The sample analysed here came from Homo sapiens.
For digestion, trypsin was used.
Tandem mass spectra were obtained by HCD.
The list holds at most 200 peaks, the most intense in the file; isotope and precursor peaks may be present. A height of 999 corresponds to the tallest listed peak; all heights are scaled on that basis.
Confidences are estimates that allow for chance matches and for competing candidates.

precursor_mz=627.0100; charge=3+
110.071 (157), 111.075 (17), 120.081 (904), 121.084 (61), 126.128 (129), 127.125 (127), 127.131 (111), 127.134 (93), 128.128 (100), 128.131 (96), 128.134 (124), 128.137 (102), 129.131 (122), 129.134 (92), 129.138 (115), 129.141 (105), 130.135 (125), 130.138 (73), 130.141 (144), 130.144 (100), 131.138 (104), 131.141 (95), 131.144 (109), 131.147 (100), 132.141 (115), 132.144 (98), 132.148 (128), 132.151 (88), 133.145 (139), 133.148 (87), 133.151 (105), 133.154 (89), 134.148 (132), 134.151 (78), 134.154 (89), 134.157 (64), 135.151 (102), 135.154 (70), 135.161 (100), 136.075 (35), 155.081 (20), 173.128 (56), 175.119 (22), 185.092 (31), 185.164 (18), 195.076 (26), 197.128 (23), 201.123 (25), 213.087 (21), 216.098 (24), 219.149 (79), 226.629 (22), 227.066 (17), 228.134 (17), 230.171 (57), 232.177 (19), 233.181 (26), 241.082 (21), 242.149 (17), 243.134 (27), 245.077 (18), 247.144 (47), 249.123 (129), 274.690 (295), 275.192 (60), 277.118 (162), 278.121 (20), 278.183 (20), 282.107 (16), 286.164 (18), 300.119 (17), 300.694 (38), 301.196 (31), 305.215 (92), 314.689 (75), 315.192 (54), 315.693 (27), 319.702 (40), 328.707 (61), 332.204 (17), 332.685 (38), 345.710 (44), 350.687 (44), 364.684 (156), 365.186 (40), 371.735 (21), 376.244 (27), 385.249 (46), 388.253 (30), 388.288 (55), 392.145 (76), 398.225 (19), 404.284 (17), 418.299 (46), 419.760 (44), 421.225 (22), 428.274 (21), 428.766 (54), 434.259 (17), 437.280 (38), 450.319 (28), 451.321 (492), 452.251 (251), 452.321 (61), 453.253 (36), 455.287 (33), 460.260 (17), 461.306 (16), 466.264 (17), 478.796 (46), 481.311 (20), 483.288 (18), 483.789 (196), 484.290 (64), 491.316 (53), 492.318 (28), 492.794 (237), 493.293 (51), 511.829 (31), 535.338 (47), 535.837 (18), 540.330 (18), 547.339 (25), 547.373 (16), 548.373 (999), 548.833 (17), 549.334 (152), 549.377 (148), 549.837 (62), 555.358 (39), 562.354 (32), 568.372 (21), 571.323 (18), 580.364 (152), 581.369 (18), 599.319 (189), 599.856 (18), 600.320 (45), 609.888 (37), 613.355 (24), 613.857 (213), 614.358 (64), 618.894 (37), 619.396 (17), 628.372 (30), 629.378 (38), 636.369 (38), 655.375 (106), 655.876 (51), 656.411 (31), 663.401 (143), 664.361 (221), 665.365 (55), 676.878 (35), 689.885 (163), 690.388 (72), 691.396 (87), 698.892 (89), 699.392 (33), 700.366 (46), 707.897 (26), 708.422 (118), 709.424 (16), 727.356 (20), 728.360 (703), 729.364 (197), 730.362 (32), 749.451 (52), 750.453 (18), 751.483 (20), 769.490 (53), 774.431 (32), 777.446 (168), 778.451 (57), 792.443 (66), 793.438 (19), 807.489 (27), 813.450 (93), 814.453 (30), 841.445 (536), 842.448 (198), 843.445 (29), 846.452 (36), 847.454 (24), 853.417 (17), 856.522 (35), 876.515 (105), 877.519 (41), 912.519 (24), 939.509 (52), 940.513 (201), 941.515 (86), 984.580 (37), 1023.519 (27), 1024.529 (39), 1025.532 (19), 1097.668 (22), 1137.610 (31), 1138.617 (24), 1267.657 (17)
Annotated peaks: 451.321 -> y1, 548.373 -> y2, 274.690 -> y2++, 663.401 -> y3, 332.204 -> y3++, 792.443 -> y4, 939.509 -> y5, 452.251 -> b1, 599.319 -> b2, 728.360 -> b3, 841.445 -> b4, 940.513 -> b5, 774.431 -> y4-H2O, 664.361 -> b3-CH4SO, 777.446 -> b4-CH4SO, 876.515 -> b5-CH4SO, 1267.657 -> b8-CH4SO, 571.323 -> a2, 700.366 -> a3, 813.450 -> a4, 912.519 -> a5, 185.092 -> int DP-CO, 213.087 -> int DP, 219.149 -> int VF-CO, 227.066 -> int ED-H2O, 243.134 -> int EI, 245.077 -> int ED, 247.144 -> int VF, 249.123 -> int FE-CO, 277.118 -> int FE, 392.145 -> int FED, 120.081 -> Imm-F, 305.215 -> whole tag, 126.128 -> reporter, 127.125 -> reporter, 127.131 -> reporter, 127.134 -> reporter, 128.128 -> reporter, 128.131 -> reporter, 128.134 -> reporter, 128.137 -> reporter, 129.131 -> reporter, 129.134 -> reporter, 129.138 -> reporter, 129.141 -> reporter, 130.135 -> reporter, 130.138 -> reporter, 130.141 -> reporter, 130.144 -> reporter, 131.138 -> reporter, 131.141 -> reporter, 131.144 -> reporter, 131.147 -> reporter, 132.141 -> reporter, 132.144 -> reporter, 132.148 -> reporter, 132.151 -> reporter, 133.145 -> reporter, 133.148 -> reporter, 133.151 -> reporter, 133.154 -> reporter, 134.148 -> reporter, 134.151 -> reporter, 134.154 -> reporter, 134.157 -> reporter, 135.151 -> reporter, 135.154 -> reporter, 135.161 -> reporter, 121.084 -> Imm-F 13C, 275.192 -> y2++ 13C, 278.121 -> int FE 13C, 452.321 -> y1 13C, 453.253 -> b1 13C, 549.377 -> y2 13C, 600.320 -> b2 13C, 665.365 -> b3-CH4SO 13C, 729.364 -> b3 13C, 730.362 -> b3 13C2, 778.451 -> b4-CH4SO 13C, 814.453 -> a4 13C, 842.448 -> b4 13C, 843.445 -> b4 13C2, 877.519 -> b5-CH4SO 13C, 941.515 -> b5 13C
Rank 1: [+304.2071]-M[+15.9949]FEIVFEDPK[+304.2071]
ID confidence: 99%
Not ruled out: n/a
Modifications: a TMTpro tag on the N-terminus, oxidation on M1 and a TMTpro tag on K10
Monoisotopic mass: 1878.0094 Da
Precursor mass error: -0.7 ppm
Matched intensity: 68%
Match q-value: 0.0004
Source protein: Bifunctional glutamate/proline--tRNA ligase (EPRS1, P07814)
Location: 1251-1260
Neutral mass: 1878.008 Da